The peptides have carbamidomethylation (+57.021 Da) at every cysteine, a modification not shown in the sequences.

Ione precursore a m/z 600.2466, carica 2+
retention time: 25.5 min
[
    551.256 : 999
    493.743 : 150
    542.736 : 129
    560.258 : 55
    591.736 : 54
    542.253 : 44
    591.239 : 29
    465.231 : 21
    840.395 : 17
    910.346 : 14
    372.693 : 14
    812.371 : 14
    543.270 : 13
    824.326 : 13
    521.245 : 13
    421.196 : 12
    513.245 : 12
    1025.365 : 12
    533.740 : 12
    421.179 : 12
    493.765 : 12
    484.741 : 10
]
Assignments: precursor-H3PO4++ = 551.256, y8-H3PO4++ = 493.743, y8++ = 542.736, precursor-NH3++ = 591.736, precursor-H2O++ = 591.239, y7-H3PO4++ = 465.231, b7+ = 910.346, b7-H3PO4+ = 812.371, y4-H2O+ = 543.270, y6-NH3+ = 824.326, b8+ = 1025.365, y6++ = 421.179
Candidates, best first: {"DGWS[Phospho]LDRDR": "99%"}
Molecular formula: C46H71N16O20P; Calculated mass: 1198.4768 Da; Mass error: +1.5 ppm; Bonds covered: 4 of 8; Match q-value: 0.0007

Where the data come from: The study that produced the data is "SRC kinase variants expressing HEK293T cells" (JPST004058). The sample comes from Homo sapiens. Recorded for this sample: strain: HEK293T; material: cell lysate; extract: TiO2 phosphopeptide enrichment. Proteins were digested with trypsin.